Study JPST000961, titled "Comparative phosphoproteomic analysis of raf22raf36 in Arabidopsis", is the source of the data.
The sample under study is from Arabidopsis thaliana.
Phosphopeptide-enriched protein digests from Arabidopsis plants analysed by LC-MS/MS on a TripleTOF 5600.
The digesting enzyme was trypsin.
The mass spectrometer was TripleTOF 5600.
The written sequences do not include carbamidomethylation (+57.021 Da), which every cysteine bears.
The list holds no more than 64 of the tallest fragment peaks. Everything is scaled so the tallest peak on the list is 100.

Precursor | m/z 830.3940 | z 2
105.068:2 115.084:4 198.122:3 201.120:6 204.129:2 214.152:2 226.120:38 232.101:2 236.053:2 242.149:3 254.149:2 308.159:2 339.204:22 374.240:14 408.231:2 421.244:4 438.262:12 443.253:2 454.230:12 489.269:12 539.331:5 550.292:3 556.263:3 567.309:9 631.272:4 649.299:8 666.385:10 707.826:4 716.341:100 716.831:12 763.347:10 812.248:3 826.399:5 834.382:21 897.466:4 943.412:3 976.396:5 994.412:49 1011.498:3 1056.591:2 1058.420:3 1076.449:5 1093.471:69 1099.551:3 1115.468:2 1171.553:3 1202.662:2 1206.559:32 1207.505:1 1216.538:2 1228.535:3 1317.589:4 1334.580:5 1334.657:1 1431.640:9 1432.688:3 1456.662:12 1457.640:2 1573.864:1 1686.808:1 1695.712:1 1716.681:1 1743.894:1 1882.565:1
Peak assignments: 716.341 y13++ | 1093.471 y10 | 994.412 y9 | 226.120 internal PQ | 1206.559 y11 | 339.204 internal LPQ | 834.382 y8 | 374.240 y4 | 489.269 y5 | 454.230 b4 | 1456.662 b13 | 763.347 y7 | 666.385 b6 | 567.309 b5 | 649.299 y6 | 201.120 a2 | 1076.449 y10-NH3 | 897.466 b8 | 1317.589 y12-NH3 | 707.826 y13-NH3++ | 242.149 internal QI | 550.292 b5-NH3 | 1011.498 b9 | 308.159 b3-H2O
Possible sequences:
#1 DLPQIVCANCN[Deamidated]GLGK (99%)
Mods: deamidation on N11 | Elemental formula: C68H114N20O24S2 | Calculated monoisotopic mass: 1658.7756 Da | Precursor mass error: -1.3 ppm | Intensity explained: 78% | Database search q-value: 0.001